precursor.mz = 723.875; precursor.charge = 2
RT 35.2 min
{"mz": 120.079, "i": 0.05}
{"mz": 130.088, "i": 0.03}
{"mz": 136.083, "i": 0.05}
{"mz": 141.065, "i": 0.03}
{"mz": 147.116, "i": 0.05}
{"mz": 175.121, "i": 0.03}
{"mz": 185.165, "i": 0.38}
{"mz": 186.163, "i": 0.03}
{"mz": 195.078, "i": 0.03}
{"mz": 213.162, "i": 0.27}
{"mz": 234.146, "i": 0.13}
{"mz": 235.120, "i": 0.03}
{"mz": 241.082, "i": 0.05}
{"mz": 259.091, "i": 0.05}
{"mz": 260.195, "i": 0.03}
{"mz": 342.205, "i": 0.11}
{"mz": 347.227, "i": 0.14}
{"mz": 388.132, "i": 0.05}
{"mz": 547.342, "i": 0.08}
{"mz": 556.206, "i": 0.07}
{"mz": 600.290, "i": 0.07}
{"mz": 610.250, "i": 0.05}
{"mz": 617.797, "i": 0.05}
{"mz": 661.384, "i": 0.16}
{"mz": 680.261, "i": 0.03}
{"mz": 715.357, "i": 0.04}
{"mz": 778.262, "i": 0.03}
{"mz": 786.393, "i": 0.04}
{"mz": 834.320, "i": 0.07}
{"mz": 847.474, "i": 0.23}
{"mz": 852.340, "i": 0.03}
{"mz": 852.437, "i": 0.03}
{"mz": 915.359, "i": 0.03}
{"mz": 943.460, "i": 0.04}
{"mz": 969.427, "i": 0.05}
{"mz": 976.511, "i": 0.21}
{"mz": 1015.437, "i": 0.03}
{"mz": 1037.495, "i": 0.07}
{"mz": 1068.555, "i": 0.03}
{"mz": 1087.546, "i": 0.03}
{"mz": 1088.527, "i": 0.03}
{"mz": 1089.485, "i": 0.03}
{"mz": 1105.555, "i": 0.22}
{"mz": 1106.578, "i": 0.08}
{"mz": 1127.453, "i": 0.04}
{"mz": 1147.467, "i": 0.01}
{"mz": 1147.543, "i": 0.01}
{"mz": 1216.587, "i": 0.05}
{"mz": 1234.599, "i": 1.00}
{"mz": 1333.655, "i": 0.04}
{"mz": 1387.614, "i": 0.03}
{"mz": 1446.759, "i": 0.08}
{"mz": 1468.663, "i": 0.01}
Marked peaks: 147.116 [y1], 234.146 [y2], 347.227 [y3], 547.342 [y5], 661.384 [y6], 847.474 [y7], 976.511 [y8], 1105.555 [y9], 1234.599 [y10], 617.797 [y10^2], 1333.655 [y11], 213.162 [b2], 342.205 [b3], 600.290 [b5], 130.088 [y1-NH3], 1087.546 [y9-H2O], 1088.527 [y9-NH3], 1216.587 [y10-H2O], 969.427 [b8-H2O], 185.165 [a2], 715.357 [parent-NH3^2], 1446.759 [parent], 241.082 [int(EE-H2O)], 259.091 [int(EE)]
Best candidate: LVEEEWNSILSK (0.99)
Mods: none; Theoretical neutral mass: 1445.7402 Da; Explained intensity: 77%; Bonds covered: 10 of 11; Neutral mass: 1445.735 Da; Residues the ladder does not order: S8-I9

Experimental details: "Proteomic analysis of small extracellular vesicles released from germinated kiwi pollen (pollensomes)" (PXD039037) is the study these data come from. Source organism: Actinidia chinensis. EVs pelleted by ultracentrifugation (100000 g) from germination medium, lysed in RIPA, S-trap trypsin digestion, RP-HPLC (C18 microflow) on TripleTOF 6600+, data-dependent acquisition (Top 30). Proteolytic enzyme: trypsin. Acquisition was done on TripleTOF 6600.